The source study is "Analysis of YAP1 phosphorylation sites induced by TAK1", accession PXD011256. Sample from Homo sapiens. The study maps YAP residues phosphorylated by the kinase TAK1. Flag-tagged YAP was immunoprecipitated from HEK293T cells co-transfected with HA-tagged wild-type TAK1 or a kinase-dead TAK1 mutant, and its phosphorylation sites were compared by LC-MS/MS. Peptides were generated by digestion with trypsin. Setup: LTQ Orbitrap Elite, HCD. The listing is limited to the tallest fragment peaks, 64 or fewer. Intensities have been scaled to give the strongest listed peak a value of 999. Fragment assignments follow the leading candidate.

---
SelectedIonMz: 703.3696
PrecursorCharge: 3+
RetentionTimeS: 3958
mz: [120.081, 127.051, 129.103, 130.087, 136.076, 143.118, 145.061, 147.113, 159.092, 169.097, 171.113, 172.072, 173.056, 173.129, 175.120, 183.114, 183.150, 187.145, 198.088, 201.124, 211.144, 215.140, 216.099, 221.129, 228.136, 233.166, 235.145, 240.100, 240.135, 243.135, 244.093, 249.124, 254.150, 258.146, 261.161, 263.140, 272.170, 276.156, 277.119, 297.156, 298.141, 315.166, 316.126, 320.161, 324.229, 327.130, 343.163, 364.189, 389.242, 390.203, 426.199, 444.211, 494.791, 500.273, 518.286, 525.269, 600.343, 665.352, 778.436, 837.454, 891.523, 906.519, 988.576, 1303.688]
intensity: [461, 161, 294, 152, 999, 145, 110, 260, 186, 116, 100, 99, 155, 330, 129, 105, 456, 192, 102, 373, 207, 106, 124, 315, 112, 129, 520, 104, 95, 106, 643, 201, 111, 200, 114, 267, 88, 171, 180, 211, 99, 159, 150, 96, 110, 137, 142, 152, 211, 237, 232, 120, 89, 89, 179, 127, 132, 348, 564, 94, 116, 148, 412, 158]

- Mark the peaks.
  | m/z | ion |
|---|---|
| 147.113 | y1 +K |
| 276.156 | y2 +E |
| 389.242 | y3 +L |
| 518.286 | y4 +E |
| 665.352 | y5 +F |
| 778.436 | y6 +L |
| 891.523 | y7 +I |
| 988.576 | y8 +P |
| 494.791 | y8++ |
| 1303.688 | y12 |
| 173.056 | b2 +GD |
| 244.093 | b3 +A |
| 343.163 | b4 +V |
| 444.211 | b5 +T |
| 129.103 | y1-H2O |
| 130.087 | y1-NH3 |
| 258.146 | y2-H2O |
| 500.273 | y4-H2O |
| 426.199 | b5-H2O |
| 525.269 | b6-H2O |
| 145.061 | a2 |
| 216.099 | a3 |
| 315.166 | a4 |
| 143.118 | internal AV-CO |
| 171.113 | internal AV |
| 172.072 | internal GN |
| 173.129 | internal VT-CO |
| 183.114 | internal VT-H2O |
| 183.150 | internal PI-CO |
| 201.124 | internal VT |
| 211.144 | internal PI |
| 215.140 | internal EL-CO |
| 233.166 | internal LF-CO |
| 235.145 | internal VY-CO |
| 243.135 | internal EL |
| 249.124 | internal FE-CO |
| 261.161 | internal LF |
| 263.140 | internal VY |
| 277.119 | internal FE |
| 316.126 | internal SGGN |
| 324.229 | internal PIL |
| 364.189 | internal TVY |
| 390.203 | internal LFE |
| 600.343 | internal PILFE |
| 120.081 | immonium F |
| 136.076 | immonium Y |

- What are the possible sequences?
  GDAVTVYVSGGNPILFELEK
Assignment confidence: confident, 99%

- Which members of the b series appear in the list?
  b2, b3, b4 and b5.

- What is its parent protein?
  Eukaryotic translation initiation factor 2D (EIF2D, P41214), residues 58 to 77.

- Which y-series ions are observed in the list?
  y1, y2, y3, y4, y5, y6, y7, y8 and y12.

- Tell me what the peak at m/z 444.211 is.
  At m/z 444.211: b5, corresponding to the first 5 residues (GDAVT), charge 1+.